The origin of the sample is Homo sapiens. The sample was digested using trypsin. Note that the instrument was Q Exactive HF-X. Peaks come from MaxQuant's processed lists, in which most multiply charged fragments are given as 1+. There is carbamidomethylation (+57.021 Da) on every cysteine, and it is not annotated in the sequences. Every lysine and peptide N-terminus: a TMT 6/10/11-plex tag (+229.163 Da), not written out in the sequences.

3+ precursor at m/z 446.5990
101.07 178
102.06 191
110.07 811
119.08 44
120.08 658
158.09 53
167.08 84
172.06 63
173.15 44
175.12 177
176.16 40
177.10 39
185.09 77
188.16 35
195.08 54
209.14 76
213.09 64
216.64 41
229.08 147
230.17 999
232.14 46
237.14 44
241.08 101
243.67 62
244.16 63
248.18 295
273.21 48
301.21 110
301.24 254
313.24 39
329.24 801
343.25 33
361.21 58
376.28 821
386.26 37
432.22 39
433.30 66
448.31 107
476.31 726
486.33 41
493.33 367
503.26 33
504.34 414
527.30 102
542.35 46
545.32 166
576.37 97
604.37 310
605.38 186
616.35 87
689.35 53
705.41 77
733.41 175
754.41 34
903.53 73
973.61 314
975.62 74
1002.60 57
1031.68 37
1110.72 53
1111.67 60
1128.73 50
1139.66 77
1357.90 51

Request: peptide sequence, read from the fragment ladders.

With a charge of 3+, the precursor at m/z 446.5990 amounts to 1336.775 Da as a neutral molecule.

y ladder, starting at 19.018 for water plus a proton, read from the C-terminus:
y1 376.28: +357.26 = K(+229.16)
y2 504.34: +128.06 = Q
y3 605.38: +101.04 = T
MH+ exceeds the last y ion by 732.40, corresponding to residues not identified by this step

b ladder, read from the N-terminal end, beginning with a proton (1.007):
b1 329.24: +328.23 = V with the terminal +229.16
b2 476.31: +147.07 = F
b3 604.37: +128.06 = Q
b4 733.41: +129.04 = E
Whole peptide (MH+, less water) minus the last b ion: 586.36 = residues not identified by this step

For the matched peptide, VFQETQK, the calculated mass is 1336.776 Da.

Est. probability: 0.99
Assignments:
mz,ion
230.17,cleaved tag
376.28,y1+
329.24,b1+
476.31,b2+
120.08,imm F
504.34,y2+
604.37,b3+
301.24,a1+
102.06,imm E
605.38,y3+
101.07,imm Q
733.41,b4+
448.31,a2+
576.37,a3+
705.41,a4+
244.16,y2-NH3++
486.33,y2-H2O+